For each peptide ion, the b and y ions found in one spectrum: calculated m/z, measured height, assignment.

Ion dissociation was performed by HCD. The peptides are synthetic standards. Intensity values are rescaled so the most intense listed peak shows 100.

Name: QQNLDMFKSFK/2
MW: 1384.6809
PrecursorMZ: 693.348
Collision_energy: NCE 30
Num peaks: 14
147.113 49 y(1)
257.124 34 b(2)
294.181 32 y(2)
371.167 6 b(3)
381.213 69 y(3)
509.308 30 y(4)
565.289 14 y(9) 2+
620.295 5 b(10) 2+
629.318 6 y(10) 2+
656.377 43 y(5)
787.417 59 y(6)
902.444 100 y(7)
1015.528 40 y(8)
1129.571 81 y(9)

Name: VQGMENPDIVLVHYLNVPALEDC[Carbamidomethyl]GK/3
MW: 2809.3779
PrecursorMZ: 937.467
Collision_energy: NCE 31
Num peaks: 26
147.113 7 y(1)
204.134 7 y(2)
228.134 41 b(2)
285.156 37 b(3)
364.165 27 y(3)
416.196 3 b(4)
445.208 3 y(8) 2+
479.192 20 y(4)
545.239 5 b(5)
608.234 14 y(5)
721.319 14 y(6)
758.367 8 y(13) 2+
889.408 100 y(8)
913.977 6 y(16) 2+
970.519 7 y(17) 2+
988.477 10 y(9)
1076.559 25 y(19) 2+
1102.520 14 y(10)
1133.580 8 y(20) 2+
1198.102 5 y(21) 2+
1215.604 17 y(11)
1292.133 13 y(23) 2+
1378.667 23 y(12)
1515.726 21 y(13)
1595.789 3 b(14)
1614.794 8 y(14)

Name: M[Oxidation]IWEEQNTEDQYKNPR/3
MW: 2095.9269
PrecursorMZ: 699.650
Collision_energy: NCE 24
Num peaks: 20
261.127 17 b(2)
272.172 5 y(2)
386.215 4 y(3)
447.206 10 b(3)
460.733 2 y(7) 2+
514.310 2 y(4)
525.254 1 y(8) 2+
575.778 2 y(9) 2+
576.249 3 b(4)
632.799 6 y(10) 2+
677.373 2 y(5)
696.829 11 y(11) 2+
705.291 2 b(5)
761.350 23 y(12) 2+
805.432 3 y(6)
825.871 37 y(13) 2+
918.911 100 y(14) 2+
920.458 3 y(7)
975.453 5 y(15) 2+
1049.501 1 y(8)

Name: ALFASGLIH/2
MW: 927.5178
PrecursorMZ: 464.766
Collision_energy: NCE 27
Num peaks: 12
156.077 31 y(1)
185.128 46 b(2)
269.161 17 y(2)
332.197 18 b(3)
372.706 16 y(7) 2+
382.245 2 y(3)
403.234 3 b(4)
429.248 2 y(8) 2+
439.266 12 y(4)
526.298 64 y(5)
597.336 64 y(6)
744.404 100 y(7)

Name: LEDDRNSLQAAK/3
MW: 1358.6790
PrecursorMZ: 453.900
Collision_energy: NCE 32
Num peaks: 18
147.113 41 y(1)
218.150 30 y(2)
243.134 16 b(2)
289.187 23 y(3)
415.686 4 b(7) 2+
417.246 8 y(4)
444.257 15 y(8) 2+
501.770 50 y(9) 2+
530.330 3 y(5)
559.283 82 y(10) 2+
607.294 1 b(11) 2+
617.362 4 y(6)
623.805 100 y(11) 2+
629.289 1 b(5)
731.405 3 y(7)
743.332 1 b(6)
830.364 19 b(7)
943.448 8 b(8)

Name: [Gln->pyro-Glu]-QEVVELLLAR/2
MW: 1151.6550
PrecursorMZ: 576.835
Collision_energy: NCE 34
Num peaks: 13
175.119 13 y(1)
241.082 5 b(2)
246.156 21 y(2)
340.150 42 b(3)
359.240 40 y(3)
439.219 30 b(4)
472.324 49 y(4)
568.261 20 b(5)
585.408 61 y(5)
681.345 5 b(6)
714.451 100 y(6)
813.519 31 y(7)
912.588 3 y(8)

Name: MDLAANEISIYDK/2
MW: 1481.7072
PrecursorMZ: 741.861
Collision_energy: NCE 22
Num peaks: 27
147.113 8 y(1)
247.075 60 b(2)
262.140 23 y(2)
360.159 78 b(3)
425.203 53 y(3)
431.196 49 b(4)
502.233 30 b(5)
526.767 1 y(9) 2+
538.287 13 y(4)
562.285 2 y(10) 2+
616.276 8 b(6)
618.827 45 y(11) 2+
625.319 58 y(5)
676.341 5 y(12) 2+
738.403 39 y(6)
745.319 16 b(7)
858.403 14 b(8)
867.446 26 y(7)
945.435 5 b(9)
981.489 80 y(8)
1052.526 100 y(9)
1058.519 4 b(10)
1123.563 70 y(10)
1221.582 3 b(11)
1236.647 20 y(11)
1336.609 2 b(12)
1351.674 12 y(12)

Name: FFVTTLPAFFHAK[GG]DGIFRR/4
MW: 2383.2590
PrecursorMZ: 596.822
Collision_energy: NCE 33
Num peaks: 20
175.119 4 y(1)
295.144 23 b(2)
324.701 4 y(5) 2+
394.213 3 b(3)
503.283 3 y(7) 2+
538.802 3 y(8) 2+
559.299 36 y(13) 3+
596.308 21 b(5)
596.993 9 y(14) 3+
607.331 6 y(9) 2+
648.394 8 y(5)
680.865 7 y(10) 2+
746.404 2 y(18) 3+
754.399 12 y(11) 2+
763.421 6 y(6)
789.918 19 y(12) 2+
838.444 100 y(13) 2+
894.986 12 y(14) 2+
945.510 18 y(15) 2+
996.034 9 y(16) 2+

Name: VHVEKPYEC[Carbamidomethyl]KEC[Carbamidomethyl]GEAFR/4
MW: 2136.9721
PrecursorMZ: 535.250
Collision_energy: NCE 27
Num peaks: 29
175.119 4 y(1)
233.126 2 b(4) 2+
237.135 47 b(2)
336.203 7 b(3)
370.163 2 y(6) 2+
393.224 5 y(3)
427.232 2 b(7) 2+
465.246 3 b(4)
467.227 3 b(11) 3+
498.732 2 y(8) 2+
515.887 14 y(12) 3+
520.571 2 b(12) 3+
522.267 2 y(4)
558.585 13 y(13) 3+
578.747 6 y(9) 2+
579.289 7 y(5)
582.592 1 b(14) 3+
593.341 2 b(5)
601.599 12 y(14) 3+
634.622 100 y(15) 3+
643.269 6 y(10) 2+
680.309 19 y(16) 3+
700.337 2 b(11) 2+
724.800 6 y(11) 2+
739.319 5 y(6)
773.327 38 y(12) 2+
837.374 4 y(13) 2+
868.362 3 y(7)
901.895 1 y(14) 2+

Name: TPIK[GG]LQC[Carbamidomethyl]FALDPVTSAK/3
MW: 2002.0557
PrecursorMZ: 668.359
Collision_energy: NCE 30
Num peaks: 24
147.113 9 y(1)
199.108 13 b(2)
218.150 4 y(2)
301.679 18 y(6) 2+
305.182 8 y(3)
312.192 11 b(3)
398.240 4 b(6) 2+
406.230 22 y(4)
478.255 10 b(7) 2+
505.298 5 y(5)
551.789 6 b(8) 2+
554.330 6 b(4)
587.308 4 b(9) 2+
602.351 100 y(6)
667.414 9 b(5)
668.832 17 y(12) 2+
717.378 53 y(7)
795.472 13 b(6)
830.462 66 y(8)
893.464 6 b(15) 2+
901.499 51 y(9)
955.503 6 b(7)
1048.567 16 y(10)
1173.609 10 b(9)

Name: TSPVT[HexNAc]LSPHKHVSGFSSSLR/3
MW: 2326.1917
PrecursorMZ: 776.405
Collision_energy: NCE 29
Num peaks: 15
175.119 9 y(1)
189.087 62 b(2)
385.208 25 b(4)
538.778 21 y(10) 2+
671.355 10 y(12) 2+
719.881 90 y(13) 2+
753.389 29 y(7)
763.397 100 y(14) 2+
819.939 69 y(15) 2+
840.421 87 y(8)
939.489 27 y(9)
972.003 98 y(16) 2+
1021.537 24 y(17) 2+
1070.063 53 y(18) 2+
1076.548 29 y(10)

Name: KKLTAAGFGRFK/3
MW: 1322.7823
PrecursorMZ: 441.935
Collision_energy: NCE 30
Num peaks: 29
129.102 82 b(2) 2+
147.113 5 y(1)
254.156 5 y(4) 2+
257.197 10 b(2)
271.687 4 b(5) 2+
294.181 3 y(2)
307.205 4 b(6) 2+
327.690 39 y(5) 2+
356.200 51 y(6) 2+
370.281 7 b(3)
391.719 32 y(7) 2+
427.238 15 y(8) 2+
450.282 4 y(3)
471.329 4 b(4)
477.761 31 y(9) 2+
507.304 82 y(4)
515.811 4 b(10) 2+
534.303 58 y(10) 2+
542.366 19 b(5)
589.346 10 b(11) 2+
598.351 84 y(11) 2+
613.403 10 b(6)
654.372 40 y(5)
670.425 15 b(7)
711.394 100 y(6)
782.431 31 y(7)
853.468 20 y(8)
954.516 18 y(9)
1067.600 5 y(10)